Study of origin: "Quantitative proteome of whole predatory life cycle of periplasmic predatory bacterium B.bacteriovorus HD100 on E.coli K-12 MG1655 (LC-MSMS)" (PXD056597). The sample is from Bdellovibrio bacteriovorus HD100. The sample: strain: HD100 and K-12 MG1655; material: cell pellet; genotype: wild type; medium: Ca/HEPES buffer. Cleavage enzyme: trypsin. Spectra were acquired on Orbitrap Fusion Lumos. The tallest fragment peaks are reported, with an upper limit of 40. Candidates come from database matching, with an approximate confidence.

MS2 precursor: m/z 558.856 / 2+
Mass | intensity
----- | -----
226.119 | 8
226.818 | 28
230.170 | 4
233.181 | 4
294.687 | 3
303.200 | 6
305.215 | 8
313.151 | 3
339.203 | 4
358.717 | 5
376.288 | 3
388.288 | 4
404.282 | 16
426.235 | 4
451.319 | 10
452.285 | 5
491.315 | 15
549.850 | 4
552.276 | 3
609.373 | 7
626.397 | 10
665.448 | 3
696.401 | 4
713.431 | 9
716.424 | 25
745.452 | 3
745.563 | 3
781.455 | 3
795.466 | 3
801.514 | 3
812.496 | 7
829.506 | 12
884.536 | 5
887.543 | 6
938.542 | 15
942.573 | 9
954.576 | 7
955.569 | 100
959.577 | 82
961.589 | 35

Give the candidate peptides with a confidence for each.
[+304.2071]-VSPQLLR [very likely]

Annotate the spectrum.
cleaved tag 305.215
internal SPQ 313.151
internal PQL 339.203
a1 376.288
b1 404.282
internal SPQL 426.235
internal PQLL 452.285
b2 491.315
p-H2O(2+) 549.850
y5-NH3 609.373
y5 626.397
y6-NH3 696.401
y6 713.431
b4 716.424
a5 801.514
b5 829.506

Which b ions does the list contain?
b1, b2, b4 and b5.